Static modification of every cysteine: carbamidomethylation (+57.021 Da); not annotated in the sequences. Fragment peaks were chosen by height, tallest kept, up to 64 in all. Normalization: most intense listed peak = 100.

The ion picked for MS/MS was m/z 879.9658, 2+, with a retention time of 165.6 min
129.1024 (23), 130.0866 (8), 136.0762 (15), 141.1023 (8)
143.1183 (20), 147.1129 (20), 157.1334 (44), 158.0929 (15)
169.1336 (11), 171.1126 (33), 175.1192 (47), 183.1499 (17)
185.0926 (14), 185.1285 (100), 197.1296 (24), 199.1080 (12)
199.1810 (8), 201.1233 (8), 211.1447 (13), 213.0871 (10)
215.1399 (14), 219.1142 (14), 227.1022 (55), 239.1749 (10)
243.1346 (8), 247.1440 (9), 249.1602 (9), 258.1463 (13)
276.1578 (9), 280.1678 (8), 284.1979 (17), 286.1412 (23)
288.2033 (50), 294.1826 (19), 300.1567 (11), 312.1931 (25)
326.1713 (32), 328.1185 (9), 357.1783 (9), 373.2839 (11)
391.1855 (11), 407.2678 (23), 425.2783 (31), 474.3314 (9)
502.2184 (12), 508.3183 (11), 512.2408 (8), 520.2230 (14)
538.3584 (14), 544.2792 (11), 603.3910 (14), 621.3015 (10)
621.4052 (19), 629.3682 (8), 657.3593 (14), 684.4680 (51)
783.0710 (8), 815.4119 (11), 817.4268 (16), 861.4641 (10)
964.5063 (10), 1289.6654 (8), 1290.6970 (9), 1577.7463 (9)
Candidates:
  LAVADPEVFALIEDEK, firm
PTMs: none
Chemical formula: C80H127N17O27
Precursor error: +4.7 ppm
From protein: Serine hydroxymethyltransferase (CHLRE_06g293950v5, A0A2K3DQH9)
Position in protein: 28-43
Species: Chlamydomonas reinhardtii
Precursor neutral mass: 1757.917 Da
Interpreted peaks: 129.10: y_1-H2O+, 130.09: y_1-NH3+, 147.11: y_1+, 157.13: a_2+, 185.13: b_2+, 258.15: y_2-H2O+, 276.16: y_2+, 284.20: b_3+, 286.14: internal-VAD, 326.17: internal-PEV, 357.18: internal-AVAD, 391.19: y_3+, 502.22: y_4-H2O+, 520.22: y_4+, 544.28: internal-PEVFA, 657.36: internal-PEVFAL, 817.43: y_7+, 964.51: y_8+, 1289.67: y_11+

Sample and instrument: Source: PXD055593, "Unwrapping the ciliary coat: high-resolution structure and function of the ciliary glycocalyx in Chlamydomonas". Biological source: Chlamydomonas reinhardtii. Enzyme used for proteolysis: trypsin. Tandem mass spectra were obtained on Q Exactive HF by means of HCD fragmentation.